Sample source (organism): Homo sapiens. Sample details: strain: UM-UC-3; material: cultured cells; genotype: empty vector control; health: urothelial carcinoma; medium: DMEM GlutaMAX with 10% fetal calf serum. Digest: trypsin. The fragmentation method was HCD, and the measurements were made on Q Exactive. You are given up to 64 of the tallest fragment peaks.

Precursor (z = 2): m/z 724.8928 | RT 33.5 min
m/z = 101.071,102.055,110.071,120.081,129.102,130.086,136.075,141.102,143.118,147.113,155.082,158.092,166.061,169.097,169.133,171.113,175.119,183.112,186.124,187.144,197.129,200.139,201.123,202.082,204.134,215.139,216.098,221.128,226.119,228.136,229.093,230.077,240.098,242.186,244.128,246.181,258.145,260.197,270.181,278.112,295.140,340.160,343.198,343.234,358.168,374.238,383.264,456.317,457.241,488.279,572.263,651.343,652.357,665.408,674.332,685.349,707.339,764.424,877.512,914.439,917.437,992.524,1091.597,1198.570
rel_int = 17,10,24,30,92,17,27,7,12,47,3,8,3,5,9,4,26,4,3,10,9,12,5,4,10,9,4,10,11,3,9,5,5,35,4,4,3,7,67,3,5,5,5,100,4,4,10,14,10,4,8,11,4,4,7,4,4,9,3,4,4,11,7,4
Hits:
1. (+57.02)-GDKVDILYNNIK [70%]
Measured neutral mass: 1447.771 Da
Fragment matches: {"y1-H2O": 129.102, "y1-NH3": 130.086, "immonium Y": 136.075, "y1": 147.113, "a2": 202.082, "b2": 230.077, "y2-H2O": 242.186, "y2": 260.197, "b3-H2O": 340.160, "internal DKV": 343.198, "b3": 358.168, "y3": 374.238, "b4": 457.241, "y4": 488.279, "b5": 572.263, "y5": 651.343, "b6": 685.349, "y6": 764.424, "y7": 877.512, "y8": 992.524, "y9": 1091.597}